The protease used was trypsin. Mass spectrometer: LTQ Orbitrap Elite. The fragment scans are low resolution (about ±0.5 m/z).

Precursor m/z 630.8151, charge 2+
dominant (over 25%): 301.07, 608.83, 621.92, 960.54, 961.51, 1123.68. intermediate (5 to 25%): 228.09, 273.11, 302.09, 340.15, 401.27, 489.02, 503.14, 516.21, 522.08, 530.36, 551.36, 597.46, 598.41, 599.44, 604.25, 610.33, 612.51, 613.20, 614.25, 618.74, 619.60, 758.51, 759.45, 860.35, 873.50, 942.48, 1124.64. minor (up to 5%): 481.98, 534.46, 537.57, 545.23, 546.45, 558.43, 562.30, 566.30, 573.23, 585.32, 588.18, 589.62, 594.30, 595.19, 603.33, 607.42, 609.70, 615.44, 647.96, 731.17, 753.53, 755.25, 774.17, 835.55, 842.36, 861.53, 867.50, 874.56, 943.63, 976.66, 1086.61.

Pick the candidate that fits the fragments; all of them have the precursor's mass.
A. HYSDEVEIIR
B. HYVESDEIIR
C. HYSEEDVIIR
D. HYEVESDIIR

Candidate A. b and y ions with a match: 12 for A, 10 for B, 9 for C and 10 for D.

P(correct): 0.99
Assigned peaks: 401.27 [y3 +IIR] | 530.36 [y4 +E] | 758.51 [y6 +EV] | 873.50 [y7 +D] | 960.54 [y8 +S] | 1123.68 [y9 +Y] | 562.30 [y9^2] | 301.07 [b2 +HY] | 503.14 [b4 +SD] | 860.35 [b7 +EVE] | 1086.61 [b9 +II] | 612.51 [y5-NH3] | 942.48 [y8-H2O] | 842.36 [b7-H2O] | 273.11 [a2] | 604.25 [a5] | 621.92 [precursor-H2O^2] | 759.45 [y6 M+1] | 861.53 [b7 M+1] | 874.56 [y7 M+1] | 943.63 [y8-H2O M+1] | 961.51 [y8 M+1] | 1124.64 [y9 M+1]